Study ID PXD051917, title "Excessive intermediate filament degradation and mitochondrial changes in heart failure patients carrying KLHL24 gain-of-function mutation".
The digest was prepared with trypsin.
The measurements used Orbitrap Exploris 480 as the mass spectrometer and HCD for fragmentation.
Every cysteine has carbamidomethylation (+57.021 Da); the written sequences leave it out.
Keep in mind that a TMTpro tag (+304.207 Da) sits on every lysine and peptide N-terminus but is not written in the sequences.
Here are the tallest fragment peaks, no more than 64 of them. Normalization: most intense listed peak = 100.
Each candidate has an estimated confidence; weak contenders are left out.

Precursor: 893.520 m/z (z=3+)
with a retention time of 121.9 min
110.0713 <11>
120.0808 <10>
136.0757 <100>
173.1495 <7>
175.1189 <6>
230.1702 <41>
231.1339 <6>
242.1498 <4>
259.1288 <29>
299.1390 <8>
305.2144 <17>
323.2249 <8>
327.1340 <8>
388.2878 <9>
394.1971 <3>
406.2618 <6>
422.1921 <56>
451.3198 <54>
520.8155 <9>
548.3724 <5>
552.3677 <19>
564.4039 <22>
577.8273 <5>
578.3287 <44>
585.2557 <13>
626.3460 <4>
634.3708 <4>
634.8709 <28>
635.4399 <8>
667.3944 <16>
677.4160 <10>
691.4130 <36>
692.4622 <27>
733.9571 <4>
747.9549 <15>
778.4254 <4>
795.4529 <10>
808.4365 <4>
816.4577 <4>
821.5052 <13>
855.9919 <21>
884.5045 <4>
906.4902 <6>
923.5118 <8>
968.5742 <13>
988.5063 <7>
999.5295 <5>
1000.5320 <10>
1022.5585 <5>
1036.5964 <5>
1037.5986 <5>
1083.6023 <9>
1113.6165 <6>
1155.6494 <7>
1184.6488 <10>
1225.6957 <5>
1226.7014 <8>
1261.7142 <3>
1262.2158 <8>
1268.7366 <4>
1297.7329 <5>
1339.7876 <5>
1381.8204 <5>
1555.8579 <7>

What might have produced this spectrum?
TSKDDLLLTDFEGALK
Confidence in the match: secure

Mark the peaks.
120.0808	immonium F
242.1498	internal GAL
305.2144	cleaved tag
406.2618	b1
451.3198	y1
520.8155	b4(2+)
564.4039	y2
578.3287	b5(2+)
634.8709	b6(2+)
635.4399	y3
691.4130	b7(2+)
692.4622	y4
747.9549	b8(2+)
821.5052	y5
855.9919	b10(2+)
968.5742	y6
1022.5585	b13(2+)
1083.6023	y7
1155.6494	b5
1184.6488	y8
1268.7366	b6
1297.7329	y9
1381.8204	b7